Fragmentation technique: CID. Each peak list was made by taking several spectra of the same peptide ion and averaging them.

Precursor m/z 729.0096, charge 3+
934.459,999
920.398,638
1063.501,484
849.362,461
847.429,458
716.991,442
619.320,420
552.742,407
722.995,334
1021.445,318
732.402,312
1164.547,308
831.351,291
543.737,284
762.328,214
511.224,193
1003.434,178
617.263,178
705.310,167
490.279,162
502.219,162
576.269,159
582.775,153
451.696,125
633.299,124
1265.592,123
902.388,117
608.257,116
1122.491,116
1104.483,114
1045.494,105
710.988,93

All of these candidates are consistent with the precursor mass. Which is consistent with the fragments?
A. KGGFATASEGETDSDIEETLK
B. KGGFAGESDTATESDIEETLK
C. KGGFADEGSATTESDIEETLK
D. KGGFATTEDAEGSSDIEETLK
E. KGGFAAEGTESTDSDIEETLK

C
Number of matched b and y ions: 5 for A, 12 for B, 18 for C, 7 for D and 5 for E.

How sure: secure
Matched peaks: y(4) = 490.279, y(5) = 619.320, y(6) = 732.402, y(7) = 847.429, y(8) = 934.459, y(9) = 1063.501, y(10) = 1164.547, y(10)++ = 582.775, y(11) = 1265.592, y(11)++ = 633.299, b(6) = 576.269, b(7) = 705.310, b(8) = 762.328, b(9) = 849.362, b(10) = 920.398, b(11) = 1021.445, b(11)++ = 511.224, b(12) = 1122.491, y(9)-H2O = 1045.494, b(9)-H2O = 831.351, b(10)-H2O = 902.388, b(10)-H2O++ = 451.696, b(11)-H2O = 1003.434, b(11)-H2O++ = 502.219, b(12)-H2O = 1104.483, b(12)-H2O++ = 552.742, b(13)-H2O++ = 617.263, prec-H2O+++ = 722.995